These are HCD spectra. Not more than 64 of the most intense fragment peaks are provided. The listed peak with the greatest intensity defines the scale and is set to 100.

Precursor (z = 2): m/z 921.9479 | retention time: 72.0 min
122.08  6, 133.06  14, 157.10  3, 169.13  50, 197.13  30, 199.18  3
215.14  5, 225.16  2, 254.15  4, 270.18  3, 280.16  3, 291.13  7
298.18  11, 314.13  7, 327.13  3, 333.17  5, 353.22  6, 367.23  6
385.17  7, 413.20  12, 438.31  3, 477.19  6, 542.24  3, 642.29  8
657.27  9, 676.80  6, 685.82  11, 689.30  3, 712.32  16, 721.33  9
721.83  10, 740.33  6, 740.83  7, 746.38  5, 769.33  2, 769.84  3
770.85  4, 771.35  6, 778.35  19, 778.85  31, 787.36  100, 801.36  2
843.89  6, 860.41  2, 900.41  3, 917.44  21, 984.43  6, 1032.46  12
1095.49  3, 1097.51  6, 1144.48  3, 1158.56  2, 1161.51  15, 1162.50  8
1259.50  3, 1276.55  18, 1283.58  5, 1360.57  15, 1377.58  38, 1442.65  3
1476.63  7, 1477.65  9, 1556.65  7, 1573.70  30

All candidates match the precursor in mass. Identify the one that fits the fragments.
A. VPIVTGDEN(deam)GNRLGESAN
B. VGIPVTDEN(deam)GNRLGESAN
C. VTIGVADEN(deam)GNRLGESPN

B - VGIPVTDEN(deam)GNRLGESAN.

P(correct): 99%
Annotation: 133.06: y(1); 157.10: b(2); 169.13: internal PV-CO; 197.13: internal PV; 270.18: b(3); 280.16: internal PVT-H2O; 291.13: y(3); 298.18: internal PVT; 367.23: b(4); 413.20: internal PVTD; 477.19: y(5); 542.24: internal PVTDE; 657.27: internal PVTDEN(deam); 689.30: y(13)(2+); 746.38: y(7); 778.35: y(15)-H2O(2+); 778.85: y(15)-NH3(2+); 787.36: y(15)(2+); 843.89: y(16)(2+); 860.41: y(8); 900.41: y(9)-NH3; 917.44: y(9); 1032.46: y(10); 1097.51: b(11); 1144.48: y(11)-NH3; 1161.51: y(11); 1259.50: y(12)-NH3; 1276.55: y(12); 1360.57: y(13)-NH3; 1377.58: y(13); 1476.63: y(14); 1477.65: y(14)+i; 1573.70: y(15)